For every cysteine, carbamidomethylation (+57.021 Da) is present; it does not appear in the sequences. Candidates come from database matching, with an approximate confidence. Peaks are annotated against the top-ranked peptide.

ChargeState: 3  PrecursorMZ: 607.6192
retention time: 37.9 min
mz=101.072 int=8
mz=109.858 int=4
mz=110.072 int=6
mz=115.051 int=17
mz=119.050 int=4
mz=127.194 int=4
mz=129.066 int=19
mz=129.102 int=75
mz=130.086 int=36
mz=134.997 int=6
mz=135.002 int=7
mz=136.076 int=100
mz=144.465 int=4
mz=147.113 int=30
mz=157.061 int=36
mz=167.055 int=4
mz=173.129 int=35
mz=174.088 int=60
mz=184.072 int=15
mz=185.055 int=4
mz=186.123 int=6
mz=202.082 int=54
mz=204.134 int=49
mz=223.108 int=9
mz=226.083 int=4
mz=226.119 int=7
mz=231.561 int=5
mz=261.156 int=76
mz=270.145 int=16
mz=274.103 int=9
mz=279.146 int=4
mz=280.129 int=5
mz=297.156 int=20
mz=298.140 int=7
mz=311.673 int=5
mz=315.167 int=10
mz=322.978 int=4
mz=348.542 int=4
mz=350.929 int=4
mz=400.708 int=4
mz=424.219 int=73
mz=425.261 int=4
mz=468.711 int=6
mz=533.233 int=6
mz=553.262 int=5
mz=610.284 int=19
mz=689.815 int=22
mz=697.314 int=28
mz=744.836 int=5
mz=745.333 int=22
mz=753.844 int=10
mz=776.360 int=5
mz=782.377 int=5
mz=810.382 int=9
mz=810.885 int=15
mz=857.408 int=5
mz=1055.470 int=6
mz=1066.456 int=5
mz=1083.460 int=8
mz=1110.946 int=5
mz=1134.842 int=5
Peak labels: 136.076 is imm Y; 261.156 is y3; 129.102 is y1-H2O; 424.219 is y4; 174.088 is a2; 202.082 is b2; 204.134 is y2; 130.086 is y1-NH3; 147.113 is y1; 697.314 is y7; 689.815 is y13^2; 745.333 is y14-NH3^2; 297.156 is b3-H2O; 610.284 is y6; 115.051 is internal GG; 184.072 is b2-H2O; 810.885 is y15^2 M+1; 315.167 is b3; 753.844 is y14^2; 274.103 is internal SGE; 810.382 is y15^2; 101.072 is imm Q; 298.140 is b3-NH3; 186.123 is y2-H2O; 744.836 is y14-H2O^2; 857.408 is b8-NH3; 553.262 is y5; 185.055 is b2-NH3
Potential peptides:
* NSIQSRTSSYSGEYGGK: almost certain, 99%
Modified residues: none
Bond coverage: 10 of 16
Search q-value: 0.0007
From protein: Zymogen granule membrane protein 16 (Zg16, Q8K0C5)
Measured neutral mass: 1819.836 Da
Order not shown by the fragments: N1-S2, S5-Y10

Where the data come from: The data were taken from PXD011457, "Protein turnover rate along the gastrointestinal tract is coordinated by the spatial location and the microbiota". The material is from Mus musculus. The sample: fraction: SAX fraction pH 11. Enzyme: trypsin. Fragmentation used: HCD.